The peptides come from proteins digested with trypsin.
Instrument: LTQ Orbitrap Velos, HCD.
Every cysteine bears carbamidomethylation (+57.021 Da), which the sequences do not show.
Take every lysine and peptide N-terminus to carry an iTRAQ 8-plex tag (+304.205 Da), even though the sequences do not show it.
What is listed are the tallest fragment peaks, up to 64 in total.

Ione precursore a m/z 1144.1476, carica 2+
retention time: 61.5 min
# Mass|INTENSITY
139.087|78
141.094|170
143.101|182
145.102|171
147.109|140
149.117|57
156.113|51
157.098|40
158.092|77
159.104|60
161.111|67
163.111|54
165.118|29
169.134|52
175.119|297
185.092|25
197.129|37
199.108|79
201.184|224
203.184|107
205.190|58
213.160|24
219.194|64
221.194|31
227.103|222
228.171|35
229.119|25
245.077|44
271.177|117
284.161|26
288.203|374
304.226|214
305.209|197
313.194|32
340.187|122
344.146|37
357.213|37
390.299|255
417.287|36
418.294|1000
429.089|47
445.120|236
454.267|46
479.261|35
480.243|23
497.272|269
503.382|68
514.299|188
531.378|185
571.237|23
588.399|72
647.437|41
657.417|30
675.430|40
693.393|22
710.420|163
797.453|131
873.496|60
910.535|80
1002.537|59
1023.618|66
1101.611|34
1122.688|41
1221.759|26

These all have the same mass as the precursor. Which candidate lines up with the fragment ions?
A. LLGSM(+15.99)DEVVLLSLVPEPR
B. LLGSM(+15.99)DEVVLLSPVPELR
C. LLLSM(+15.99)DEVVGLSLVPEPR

LLGSM(+15.99)DEVVLLSPVPELR, choice B.

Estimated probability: 99%
Matched peaks:
ion	m/z
internal-SP-CO	157.098
y1-NH3	158.092
internal-PV-CO	169.134
y1	175.119
internal-SP	185.092
internal-PV	197.129
internal-PE-CO	199.108
internal-VL	213.160
internal-PE	227.103
internal-EV	229.119
internal-DE	245.077
y2-NH3	271.177
internal-SPV	284.161
y2	288.203
whole tag	305.209
internal-PEL	340.187
internal-DEV	344.146
a1	390.299
b1	418.294
y4-NH3	497.272
a2	503.382
y4	514.299
b2	531.378
b3	588.399
a4	647.437
b4-H2O	657.417
b4	675.430
y6-NH3	693.393
y6	710.420
y7	797.453
b6-CH4SO	873.496
y8	910.535
b7-CH4SO	1002.537
y9	1023.618
b8-CH4SO	1101.611
y10	1122.688
y11	1221.759